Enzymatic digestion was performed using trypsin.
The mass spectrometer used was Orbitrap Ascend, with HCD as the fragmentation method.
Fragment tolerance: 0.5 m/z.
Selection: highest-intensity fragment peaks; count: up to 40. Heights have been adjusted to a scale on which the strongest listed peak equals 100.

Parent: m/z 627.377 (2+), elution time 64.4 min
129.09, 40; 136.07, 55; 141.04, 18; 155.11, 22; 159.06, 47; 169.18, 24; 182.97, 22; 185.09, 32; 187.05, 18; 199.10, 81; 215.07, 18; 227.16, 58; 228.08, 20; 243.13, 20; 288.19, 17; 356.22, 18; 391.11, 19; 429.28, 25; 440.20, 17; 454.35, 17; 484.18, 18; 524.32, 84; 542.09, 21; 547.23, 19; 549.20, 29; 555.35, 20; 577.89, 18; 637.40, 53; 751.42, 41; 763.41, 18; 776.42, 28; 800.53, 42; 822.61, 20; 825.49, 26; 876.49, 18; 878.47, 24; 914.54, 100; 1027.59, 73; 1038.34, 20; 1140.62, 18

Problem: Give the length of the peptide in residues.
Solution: The peptide is 10 residues long.

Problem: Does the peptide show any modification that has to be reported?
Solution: Yes, it carries a heavy SILAC label on R10.

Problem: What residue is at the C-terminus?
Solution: Arginine, R.

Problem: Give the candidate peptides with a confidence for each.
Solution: ILLNYLPLER[Label:13C(6)15N(4)] (99%)

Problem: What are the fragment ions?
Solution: y1+ = 185.09, y4+ = 524.32, y5+ = 637.40, y6+ = 800.53, y7+ = 914.54, y8+ = 1027.59, y9+ = 1140.62, b2+ = 227.16, b4+ = 454.35, a2+ = 199.10, imm(Y) = 136.07

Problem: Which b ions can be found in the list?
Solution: b2 and b4.

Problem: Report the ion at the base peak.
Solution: Peak at m/z 914.54, assigned y7+: the last 7 residues (NYLPLER), charge 1+.

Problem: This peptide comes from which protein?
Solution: TBC1 domain family member 13 (TBC1D13, Q9NVG8), residues 47 to 56.